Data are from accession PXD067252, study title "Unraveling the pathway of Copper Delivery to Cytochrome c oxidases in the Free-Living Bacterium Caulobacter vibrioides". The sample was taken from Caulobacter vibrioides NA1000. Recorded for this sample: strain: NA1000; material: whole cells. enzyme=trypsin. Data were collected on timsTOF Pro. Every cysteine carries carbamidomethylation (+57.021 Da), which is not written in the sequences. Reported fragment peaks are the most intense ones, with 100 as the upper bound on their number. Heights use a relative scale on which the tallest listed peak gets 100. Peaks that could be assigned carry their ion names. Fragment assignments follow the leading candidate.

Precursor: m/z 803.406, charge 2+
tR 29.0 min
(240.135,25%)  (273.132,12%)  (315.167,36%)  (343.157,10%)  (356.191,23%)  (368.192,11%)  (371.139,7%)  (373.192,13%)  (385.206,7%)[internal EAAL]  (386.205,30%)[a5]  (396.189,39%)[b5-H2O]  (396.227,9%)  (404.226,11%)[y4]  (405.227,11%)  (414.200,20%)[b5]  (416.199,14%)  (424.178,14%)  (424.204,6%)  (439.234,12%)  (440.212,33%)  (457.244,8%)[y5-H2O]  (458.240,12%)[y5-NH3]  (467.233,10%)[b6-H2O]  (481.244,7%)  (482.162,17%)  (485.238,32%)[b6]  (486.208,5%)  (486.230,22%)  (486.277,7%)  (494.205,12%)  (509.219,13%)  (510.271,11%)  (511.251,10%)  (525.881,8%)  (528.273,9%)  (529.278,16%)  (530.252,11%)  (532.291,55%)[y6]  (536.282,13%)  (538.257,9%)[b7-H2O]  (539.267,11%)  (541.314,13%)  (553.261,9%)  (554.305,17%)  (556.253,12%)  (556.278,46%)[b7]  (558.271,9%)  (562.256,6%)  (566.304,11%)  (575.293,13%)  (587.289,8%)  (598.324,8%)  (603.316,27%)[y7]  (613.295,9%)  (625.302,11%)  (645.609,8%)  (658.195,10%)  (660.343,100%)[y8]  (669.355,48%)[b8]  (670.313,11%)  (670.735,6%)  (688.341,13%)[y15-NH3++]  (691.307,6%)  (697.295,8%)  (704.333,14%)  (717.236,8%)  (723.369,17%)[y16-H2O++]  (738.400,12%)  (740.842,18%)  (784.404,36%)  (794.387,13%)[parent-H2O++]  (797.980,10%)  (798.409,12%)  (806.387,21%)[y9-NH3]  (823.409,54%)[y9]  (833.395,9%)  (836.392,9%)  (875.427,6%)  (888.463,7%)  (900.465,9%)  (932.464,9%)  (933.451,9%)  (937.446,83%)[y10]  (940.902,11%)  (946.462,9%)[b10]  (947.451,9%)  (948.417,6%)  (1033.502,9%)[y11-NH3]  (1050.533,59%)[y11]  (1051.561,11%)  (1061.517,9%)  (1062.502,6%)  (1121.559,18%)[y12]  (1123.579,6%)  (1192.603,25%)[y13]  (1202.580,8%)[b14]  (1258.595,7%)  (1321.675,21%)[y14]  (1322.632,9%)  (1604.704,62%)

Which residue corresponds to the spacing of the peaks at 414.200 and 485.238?
They sit 71.038 apart, and that matches alanine (A) (residue mass 71.037).

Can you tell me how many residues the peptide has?
The peptide is 18 residues long.

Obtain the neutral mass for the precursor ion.
1604.797 Da, found by subtracting 1.00728 from the m/z and multiplying the difference by 2.

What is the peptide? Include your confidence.
AAAAEAALNYGAGAAASR
ID confidence: 99%

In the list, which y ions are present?
y4, y6, y7, y8, y9, y10, y11, y12, y13 and y14.

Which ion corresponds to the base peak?
m/z 660.343 represents y8, namely the last 8 residues (GAGAAASR), charge 1+.

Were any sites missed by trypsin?
No missed cleavages.